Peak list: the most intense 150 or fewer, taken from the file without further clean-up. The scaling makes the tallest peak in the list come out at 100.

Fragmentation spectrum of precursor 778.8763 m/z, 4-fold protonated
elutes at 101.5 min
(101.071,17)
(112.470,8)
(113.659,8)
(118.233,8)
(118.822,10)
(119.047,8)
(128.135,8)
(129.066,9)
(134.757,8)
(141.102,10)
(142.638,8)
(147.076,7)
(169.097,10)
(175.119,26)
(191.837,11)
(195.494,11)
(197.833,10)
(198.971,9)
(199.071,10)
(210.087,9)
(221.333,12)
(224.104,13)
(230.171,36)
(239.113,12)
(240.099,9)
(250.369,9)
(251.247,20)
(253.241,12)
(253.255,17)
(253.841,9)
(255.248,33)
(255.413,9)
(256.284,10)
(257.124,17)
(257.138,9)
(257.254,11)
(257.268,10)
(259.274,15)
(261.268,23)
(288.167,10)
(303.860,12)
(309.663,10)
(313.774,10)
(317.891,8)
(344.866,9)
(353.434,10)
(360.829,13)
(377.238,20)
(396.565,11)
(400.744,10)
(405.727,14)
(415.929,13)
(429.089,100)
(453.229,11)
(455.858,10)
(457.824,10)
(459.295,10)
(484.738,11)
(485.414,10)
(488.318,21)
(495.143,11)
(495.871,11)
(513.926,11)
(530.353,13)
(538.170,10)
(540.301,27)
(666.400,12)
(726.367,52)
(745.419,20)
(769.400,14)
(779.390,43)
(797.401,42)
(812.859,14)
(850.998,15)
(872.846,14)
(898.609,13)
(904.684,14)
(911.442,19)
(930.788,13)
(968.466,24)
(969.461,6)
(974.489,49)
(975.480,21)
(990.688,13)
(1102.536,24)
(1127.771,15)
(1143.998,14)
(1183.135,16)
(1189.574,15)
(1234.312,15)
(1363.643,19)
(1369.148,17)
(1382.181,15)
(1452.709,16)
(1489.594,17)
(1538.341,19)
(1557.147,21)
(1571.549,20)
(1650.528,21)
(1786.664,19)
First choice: [TMT6plex]-FYEGANGPATQQQQSSSQGGDQELVTR
How sure: near certain, 99%
Close rivals: -
Share of listed intensity explained: 27%; Bonds covered: 13 of 26; Protein's organism: Cyprinodon variegatus; Measured neutral mass: 3111.476 Da
Assignments: 101.071 is imm Q | 128.135 is tag reporter | 175.119 is y1 | 230.171 is intact tag | 377.238 is b1 | 488.318 is y4 | 540.301 is b2 | 726.367 is b4 | 745.419 is y6 | 797.401 is b5 | 911.442 is b6 | 968.466 is b7 | 969.461 is b7+i | 974.489 is y9 | 1102.536 is y10 | 1189.574 is y11 | 1363.643 is y13

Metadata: The sample derives from Cyprinodon variegatus. Sample conditions: run type: fraction series; material: liver; sex: male; TMT mix: 5 ethinyl estradiol 100 ng/L pools and 5 solvent control (DMSO) pools; time: 7 days exposure. Digest: trypsin. Tandem mass spectra were obtained on LTQ Orbitrap Elite.